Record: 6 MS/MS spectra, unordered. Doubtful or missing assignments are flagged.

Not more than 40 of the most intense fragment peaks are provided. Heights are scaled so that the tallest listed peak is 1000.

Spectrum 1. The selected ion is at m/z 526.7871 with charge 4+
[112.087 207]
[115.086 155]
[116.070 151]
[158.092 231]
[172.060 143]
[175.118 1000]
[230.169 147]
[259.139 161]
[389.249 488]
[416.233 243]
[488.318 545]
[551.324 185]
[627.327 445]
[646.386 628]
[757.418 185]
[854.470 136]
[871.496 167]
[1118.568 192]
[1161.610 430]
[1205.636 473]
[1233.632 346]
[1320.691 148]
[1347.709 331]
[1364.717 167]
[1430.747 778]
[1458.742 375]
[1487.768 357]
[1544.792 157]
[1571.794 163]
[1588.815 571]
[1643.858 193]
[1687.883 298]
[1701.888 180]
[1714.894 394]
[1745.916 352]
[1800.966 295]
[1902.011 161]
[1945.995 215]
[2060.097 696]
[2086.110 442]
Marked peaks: -
Interpretation: no reliable match

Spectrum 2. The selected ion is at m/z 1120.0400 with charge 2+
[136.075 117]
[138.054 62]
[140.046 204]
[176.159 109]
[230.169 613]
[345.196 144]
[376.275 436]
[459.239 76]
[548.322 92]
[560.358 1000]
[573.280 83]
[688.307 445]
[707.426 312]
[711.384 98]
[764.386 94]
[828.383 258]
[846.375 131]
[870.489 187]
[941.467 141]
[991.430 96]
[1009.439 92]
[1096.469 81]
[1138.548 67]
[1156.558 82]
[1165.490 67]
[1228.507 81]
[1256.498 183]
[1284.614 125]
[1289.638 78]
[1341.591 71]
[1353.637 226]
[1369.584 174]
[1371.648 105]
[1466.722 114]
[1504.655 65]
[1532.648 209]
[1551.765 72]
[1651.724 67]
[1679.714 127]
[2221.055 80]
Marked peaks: 136.075 immonium Y, 230.169 whole tag, 345.196 b1, 376.275 y1, 459.239 b2, 560.358 y3, 573.280 b3, 688.307 b4, 707.426 y4, 846.375 b6, 870.489 y5, 991.430 b7-H2O, 1009.439 b7, 1096.469 b8, 1228.507 a9, 1256.498 b9, 1341.591 a10, 1369.584 b10, 1504.655 a11, 1532.648 b11, 1551.765 y11, 1651.724 a12, 1679.714 b12
Interpretation: (tmt)-N(deam)NNDGTYSC(cam)IYFPSK(tmt), very high, 98%
Theoretical neutral mass: 2238.0669 Da; Intensity explained: 71%; Residues the ladder does not order: G5-T6, P13-S14

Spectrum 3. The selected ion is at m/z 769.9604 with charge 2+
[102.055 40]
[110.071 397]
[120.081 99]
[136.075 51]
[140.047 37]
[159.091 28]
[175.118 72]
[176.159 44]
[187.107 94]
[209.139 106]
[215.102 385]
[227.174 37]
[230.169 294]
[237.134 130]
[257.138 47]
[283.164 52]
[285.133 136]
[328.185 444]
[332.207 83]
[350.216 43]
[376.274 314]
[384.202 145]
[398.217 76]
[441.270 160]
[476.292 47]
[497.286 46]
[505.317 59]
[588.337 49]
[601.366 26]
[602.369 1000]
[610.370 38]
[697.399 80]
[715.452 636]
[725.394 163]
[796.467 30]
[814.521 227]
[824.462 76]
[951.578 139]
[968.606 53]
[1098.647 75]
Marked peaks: 102.055 immonium E, 110.071 immonium H, 120.081 immonium F, 187.107 a2, 209.139 int(HV-CO), 215.102 b2, 227.174 int(LL), 230.169 whole tag, 237.134 int(HV), 257.138 int(FH-CO), 285.133 int(FH), 328.185 b3, 350.216 int(HVL), 376.274 y1, 384.202 int(FHV), 398.217 int(LFH), 441.270 b4, 476.292 y6++, 497.286 int(LFHV), 505.317 y2, 588.337 b5, 602.369 y3, 697.399 a6, 715.452 y4, 725.394 b6, 796.467 a7, 814.521 y5, 824.462 b7, 951.578 y6, 1098.647 y7
Interpretation: DVLLFHVLPEK(tmt), very high, 99%
Theoretical neutral mass: 1537.9071 Da; Intensity explained: 92%; Residues the ladder does not order: D1-V2

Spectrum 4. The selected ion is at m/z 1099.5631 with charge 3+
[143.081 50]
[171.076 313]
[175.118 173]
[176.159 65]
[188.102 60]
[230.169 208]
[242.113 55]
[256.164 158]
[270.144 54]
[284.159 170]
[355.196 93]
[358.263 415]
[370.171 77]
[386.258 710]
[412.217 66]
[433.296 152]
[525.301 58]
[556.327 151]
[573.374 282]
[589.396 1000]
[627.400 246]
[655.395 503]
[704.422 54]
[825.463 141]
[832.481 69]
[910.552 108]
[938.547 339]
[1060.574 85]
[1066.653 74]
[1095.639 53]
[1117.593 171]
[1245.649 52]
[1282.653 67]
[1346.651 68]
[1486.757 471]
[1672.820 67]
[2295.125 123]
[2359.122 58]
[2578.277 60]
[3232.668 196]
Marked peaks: 143.081 int(P(ox)G-CO), 171.076 int(P(ox)G), 175.118 y1, 230.169 whole tag, 242.113 int(P(ox)GA), 270.144 int(VP(ox)G), 284.159 int(P(ox)GI), 355.196 int(P(ox)GLA), 358.263 a2, 370.171 int(P(ox)GAQ), 386.258 b2, 412.217 int(P(ox)GLAG), 556.327 b4, 589.396 y3, 627.400 a5, 655.395 b5, 704.422 y4, 825.463 b7, 832.481 y6, 910.552 a8, 938.547 b8, 1060.574 y8, 1117.593 y9, 1245.649 y10, 1486.757 y13, 1672.820 y15, 2295.125 y22-CH4SO, 2359.122 y22, 2578.277 y25-CH4SO
Interpretation: (tmt)-GVP(ox)GVP(ox)GIP(ox)GLAGM(ox)QGEP(ox)GAQGPMGADGK(tmt)R, low, 40%

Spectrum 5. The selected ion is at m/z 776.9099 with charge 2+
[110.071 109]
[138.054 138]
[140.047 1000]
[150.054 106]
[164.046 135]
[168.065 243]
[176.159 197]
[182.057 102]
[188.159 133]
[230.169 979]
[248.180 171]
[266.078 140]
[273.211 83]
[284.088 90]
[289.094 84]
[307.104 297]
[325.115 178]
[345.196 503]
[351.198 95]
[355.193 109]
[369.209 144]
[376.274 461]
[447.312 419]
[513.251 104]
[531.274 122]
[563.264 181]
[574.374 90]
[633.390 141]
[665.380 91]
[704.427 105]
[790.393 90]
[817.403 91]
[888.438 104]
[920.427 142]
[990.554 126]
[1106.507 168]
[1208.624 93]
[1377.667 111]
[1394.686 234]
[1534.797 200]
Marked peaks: 230.169 whole tag, 345.196 b1, 376.274 y1, 447.312 y2, 563.264 b2, 633.390 y3, 704.427 y4, 920.427 b6, 990.554 y7, 1106.507 b7, 1208.624 y8
Interpretation: (tmt)-DW(diox)ANTAWAK(tmt), high, 90%
Theoretical neutral mass: 1551.8087 Da; Intensity explained: 41%; Residues the ladder does not order: A3-T5

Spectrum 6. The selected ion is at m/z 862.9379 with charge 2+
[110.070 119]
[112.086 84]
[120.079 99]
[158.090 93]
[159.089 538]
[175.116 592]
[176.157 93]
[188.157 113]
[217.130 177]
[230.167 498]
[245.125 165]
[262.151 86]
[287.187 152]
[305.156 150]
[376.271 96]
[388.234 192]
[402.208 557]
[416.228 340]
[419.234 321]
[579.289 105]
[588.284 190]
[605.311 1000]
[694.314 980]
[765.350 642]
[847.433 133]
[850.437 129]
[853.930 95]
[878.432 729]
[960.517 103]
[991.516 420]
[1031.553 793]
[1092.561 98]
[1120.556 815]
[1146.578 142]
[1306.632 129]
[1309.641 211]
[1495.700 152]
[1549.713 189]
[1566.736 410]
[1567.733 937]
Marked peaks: 112.086 immonium R-NH3, 120.079 immonium F, 158.090 y1-NH3, 159.089 immonium W, 175.116 y1, 217.130 int(PF-CO), 230.167 whole tag, 245.125 int(PF), 287.187 b1, 305.156 y2-NH3, 388.234 a2, 402.208 y3-NH3, 416.228 b2, 419.234 y3, 579.289 b3, 588.284 y4-NH3, 605.311 y4, 694.314 b4, 765.350 b5, 847.433 y6, 850.437 a6, 853.930 precursor-H2O++, 878.432 b6, 960.517 y7, 991.516 b7, 1031.553 y8, 1092.561 a8, 1120.556 b8, 1146.578 y9, 1306.632 b9, 1309.641 y10
Interpretation: (tmt)-GEYDAILEWPFR, low, 45%; or (tmt)-GEYDALLEWPFR, low, 45%
Mass alone cannot separate the I and L versions.

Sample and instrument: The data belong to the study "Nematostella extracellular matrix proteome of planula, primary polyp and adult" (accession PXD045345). Organism of origin: Nematostella vectensis. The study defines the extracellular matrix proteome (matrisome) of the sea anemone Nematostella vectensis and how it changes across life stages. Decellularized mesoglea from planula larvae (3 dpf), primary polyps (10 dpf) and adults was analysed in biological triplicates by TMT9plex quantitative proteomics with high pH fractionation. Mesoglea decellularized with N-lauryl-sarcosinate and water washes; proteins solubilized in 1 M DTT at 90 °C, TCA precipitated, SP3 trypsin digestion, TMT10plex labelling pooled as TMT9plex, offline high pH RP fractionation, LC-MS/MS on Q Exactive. The peptides come from proteins digested with trypsin. Instrument of acquisition: Q Exactive.